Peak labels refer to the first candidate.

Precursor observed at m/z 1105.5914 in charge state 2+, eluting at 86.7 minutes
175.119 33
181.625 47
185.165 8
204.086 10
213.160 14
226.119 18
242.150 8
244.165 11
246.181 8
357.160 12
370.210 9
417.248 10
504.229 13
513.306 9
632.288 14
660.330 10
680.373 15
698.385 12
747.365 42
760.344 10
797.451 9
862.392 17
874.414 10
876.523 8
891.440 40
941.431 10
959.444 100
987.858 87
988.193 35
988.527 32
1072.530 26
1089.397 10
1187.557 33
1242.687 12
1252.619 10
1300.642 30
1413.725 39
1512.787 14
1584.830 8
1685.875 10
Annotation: 417.248 (y4) | 660.330 (y7 +GGE) | 747.365 (y8 +S) | 862.392 (y9 +N[Deamidated]) | 959.444 (y10 +P) | 1072.530 (y11 +L) | 1187.557 (y12 +D) | 1300.642 (y13 +L) | 1413.725 (y14 +L) | 1512.787 (y15 +V) | 213.160 (b2 +LV) | 698.385 (b8) | 797.451 (b9 +V) | 941.431 (y10-H2O) | 680.373 (b8-H2O) | 185.165 (a2)
Proposed peptide: LVGQGATAVLLDLPN[Deamidated]SGGEAQAK - 99%
PTMs: deamidation on N15 | Formula: C95H160N26O34 | Monoisotopic mass: 2209.1590 Da | Precursor mass error: +4.2 ppm | Share of listed intensity explained: 46% | Cleavages seen: 11 of 22 | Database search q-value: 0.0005 | Precursor neutral mass: 2209.168 Da

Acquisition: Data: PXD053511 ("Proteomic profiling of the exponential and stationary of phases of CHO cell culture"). The origin of the sample is Cricetulus griseus. Sample details: strain: CHO-K1GS (non-antibody producing); material: cell pellet; medium: CD FortiCHO with 4 mM L-glutamine; treatment: cycloheximide before harvest; dose: 100 µg/ml for 5 min; time: 96 h (exponential phase). Enzymatic digestion was performed using trypsin. Measured on Orbitrap Eclipse (HCD).